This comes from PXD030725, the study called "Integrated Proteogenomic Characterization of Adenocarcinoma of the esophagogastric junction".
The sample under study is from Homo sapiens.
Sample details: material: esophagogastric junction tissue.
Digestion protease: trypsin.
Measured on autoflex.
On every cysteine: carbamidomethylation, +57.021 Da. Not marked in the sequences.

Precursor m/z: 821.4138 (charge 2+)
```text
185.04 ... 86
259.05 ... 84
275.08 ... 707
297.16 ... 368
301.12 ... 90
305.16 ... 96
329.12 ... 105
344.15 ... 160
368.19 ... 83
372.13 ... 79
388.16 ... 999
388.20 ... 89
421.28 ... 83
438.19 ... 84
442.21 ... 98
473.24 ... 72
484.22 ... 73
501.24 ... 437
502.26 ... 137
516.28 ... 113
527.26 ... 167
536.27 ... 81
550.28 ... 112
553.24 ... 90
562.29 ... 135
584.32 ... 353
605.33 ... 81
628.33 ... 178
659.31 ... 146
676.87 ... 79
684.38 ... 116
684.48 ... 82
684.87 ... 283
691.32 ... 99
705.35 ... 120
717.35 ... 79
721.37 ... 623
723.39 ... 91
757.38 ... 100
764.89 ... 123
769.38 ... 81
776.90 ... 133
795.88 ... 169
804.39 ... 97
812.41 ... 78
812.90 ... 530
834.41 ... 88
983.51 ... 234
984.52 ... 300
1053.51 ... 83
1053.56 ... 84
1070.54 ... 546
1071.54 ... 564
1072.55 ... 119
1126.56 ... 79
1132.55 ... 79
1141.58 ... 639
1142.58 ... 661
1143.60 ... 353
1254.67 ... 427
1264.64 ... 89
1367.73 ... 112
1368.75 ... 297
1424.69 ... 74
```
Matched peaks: y4 at 584.32 | y5 at 721.37 | y7 at 983.51 | y8 at 1070.54 | y9 at 1141.58 | y10 at 1254.67 | y11 at 1367.73 | y11^2 at 684.38 | b2 at 275.08 | b3 at 388.16 | b4 at 501.24 | b6 at 659.31 | y2-NH3 at 305.16 | y8-NH3 at 1053.51 | y8-NH3^2 at 527.26 | y9-H2O^2 at 562.29 | b4-NH3 at 484.22 | precursor-H2O^2 at 812.41 | precursor-NH3^2 at 812.90 | y8 M+1 at 1071.54 | y9 M+1 at 1142.58
Leading candidate: NCLLASYVHYVFR
Certainty: 99%
Elemental formula: C76H112N20O19S; Calculated mass: 1640.8133 Da; Explained intensity: 59%; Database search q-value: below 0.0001; Protein: Dedicator of cytokinesis protein 8 (DOCK8, Q8NF50); Residues: 845-857; Taxon: Homo sapiens; Residues whose order the peaks leave open: N1-C2, Y7-V8, Y10-R13